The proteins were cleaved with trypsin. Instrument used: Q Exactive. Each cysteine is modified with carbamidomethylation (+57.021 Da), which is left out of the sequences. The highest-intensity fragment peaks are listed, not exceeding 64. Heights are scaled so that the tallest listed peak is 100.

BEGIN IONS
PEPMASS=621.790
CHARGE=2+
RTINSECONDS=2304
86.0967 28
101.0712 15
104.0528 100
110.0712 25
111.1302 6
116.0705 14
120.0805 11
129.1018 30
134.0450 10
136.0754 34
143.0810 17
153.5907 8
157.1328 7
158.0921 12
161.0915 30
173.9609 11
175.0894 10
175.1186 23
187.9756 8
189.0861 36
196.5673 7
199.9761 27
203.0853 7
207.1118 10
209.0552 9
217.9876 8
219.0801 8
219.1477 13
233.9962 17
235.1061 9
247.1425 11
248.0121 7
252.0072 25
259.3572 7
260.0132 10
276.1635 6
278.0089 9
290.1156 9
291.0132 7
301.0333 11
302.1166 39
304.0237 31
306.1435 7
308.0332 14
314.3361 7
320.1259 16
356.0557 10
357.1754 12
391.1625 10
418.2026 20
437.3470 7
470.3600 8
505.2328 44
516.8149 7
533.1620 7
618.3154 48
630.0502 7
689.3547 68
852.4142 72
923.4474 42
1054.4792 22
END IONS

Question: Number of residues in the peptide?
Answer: A total of 12 residues.

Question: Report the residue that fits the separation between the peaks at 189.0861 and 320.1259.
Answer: Peak-to-peak difference 131.0398; matches methionine (M), residue mass 131.0405.

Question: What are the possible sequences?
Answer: TSMAYALSGGER 99%

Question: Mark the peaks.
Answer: imm. L/I 86.10, imm. M 104.05, imm. Y 136.08, y(1)-NH3 158.09, a(2) 161.09, int. MA-CO 175.09, y(1) 175.12, b(2) 189.09, int. MA 203.09, int. AY-CO 207.11, int. SM 219.08, int. AY 235.11, int. SMA 290.12, b(3)-H2O 302.12, int. AYA 306.14, b(3) 320.13, b(4) 391.16, y(4) 418.20, y(5) 505.23, y(6) 618.32, y(7) 689.35, y(8) 852.41, y(9) 923.45, y(10) 1054.48

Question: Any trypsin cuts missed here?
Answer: No missed cleavages.